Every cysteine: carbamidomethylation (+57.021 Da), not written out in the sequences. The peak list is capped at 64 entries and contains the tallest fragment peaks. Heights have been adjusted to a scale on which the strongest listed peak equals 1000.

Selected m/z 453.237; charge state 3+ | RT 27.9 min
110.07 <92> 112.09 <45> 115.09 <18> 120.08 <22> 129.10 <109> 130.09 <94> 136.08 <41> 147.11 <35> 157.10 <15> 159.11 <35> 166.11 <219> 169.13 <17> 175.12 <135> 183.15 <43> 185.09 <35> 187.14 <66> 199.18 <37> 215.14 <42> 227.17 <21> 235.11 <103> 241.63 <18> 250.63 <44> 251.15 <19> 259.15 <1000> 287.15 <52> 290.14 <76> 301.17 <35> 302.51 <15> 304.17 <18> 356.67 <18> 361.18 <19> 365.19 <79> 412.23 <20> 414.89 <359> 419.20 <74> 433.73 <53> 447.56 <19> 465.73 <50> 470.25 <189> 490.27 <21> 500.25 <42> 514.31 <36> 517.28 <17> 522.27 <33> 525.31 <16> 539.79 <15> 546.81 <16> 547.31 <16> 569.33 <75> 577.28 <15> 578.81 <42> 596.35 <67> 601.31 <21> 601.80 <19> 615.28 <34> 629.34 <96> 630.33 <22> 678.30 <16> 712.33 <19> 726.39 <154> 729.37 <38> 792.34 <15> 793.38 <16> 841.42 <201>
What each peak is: {"y1": 175.12, "y2^2": 166.11, "y4": 517.28, "y4^2": 259.15, "y6^2": 365.19, "y8^2": 470.25, "y10^3": 414.89, "b3": 419.20, "b5": 629.34, "b6": 726.39, "b7": 841.42, "y4-17": 500.25, "y4-17^2": 250.63, "y5-17": 615.28, "y6-17": 712.33, "y6-17^2": 356.67, "y9-17^2": 539.79, "a2": 235.11, "p-17^3": 447.56, "FR internal": 304.17, "FRPL internal": 514.31, "R-17 immonium": 112.09, "F immonium": 120.08}
Peptide: DFRPLPDGERR [very high]
PTMs: none | Calculated monoisotopic mass: 1356.6898 Da | Intensity explained: 66% | Observed mass: 1356.689 Da | Order not fixed by the main ion series: F2-R3, P4-L5, G8-E9

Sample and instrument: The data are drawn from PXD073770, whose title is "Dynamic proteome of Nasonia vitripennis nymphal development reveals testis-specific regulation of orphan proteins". The sample derives from Nasonia vitripennis. The proteins underwent trypsin digestion. Measured on Q Exactive HF.